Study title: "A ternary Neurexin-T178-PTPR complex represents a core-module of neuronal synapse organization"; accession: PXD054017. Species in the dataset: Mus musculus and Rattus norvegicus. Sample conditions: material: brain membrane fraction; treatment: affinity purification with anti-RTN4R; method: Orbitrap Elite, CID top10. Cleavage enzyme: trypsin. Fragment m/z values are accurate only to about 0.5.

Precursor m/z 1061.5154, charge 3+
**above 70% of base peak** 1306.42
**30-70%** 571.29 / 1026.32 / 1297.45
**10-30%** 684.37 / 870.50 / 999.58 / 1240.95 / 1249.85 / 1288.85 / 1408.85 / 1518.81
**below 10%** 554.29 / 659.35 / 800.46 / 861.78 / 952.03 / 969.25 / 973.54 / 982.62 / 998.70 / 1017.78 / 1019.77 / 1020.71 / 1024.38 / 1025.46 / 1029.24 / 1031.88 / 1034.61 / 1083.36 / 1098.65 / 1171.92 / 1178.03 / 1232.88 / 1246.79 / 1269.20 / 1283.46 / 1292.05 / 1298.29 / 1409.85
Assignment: EVDEQMLAIQSK(glut)NSSYFVEWIPNNVK
Certainty: 0.30
Precursor neutral mass: 3181.524 Da
What each peak is:
| m/z | ion |
|---|---|
| 554.29 | y5-NH3 |
| 571.29 | y5 |
| 684.37 | y6 |
| 861.78 | y21^3 |
| 870.50 | y7 |
| 982.62 | y8-NH3 |
| 999.58 | y8 |
| 1098.65 | y9 |
| 1249.85 | b20^2 |
| 1306.42 | b21^2 |
| 1408.85 | y11 |
| 1409.85 | y11 13C |
| 1518.81 | b25^2 |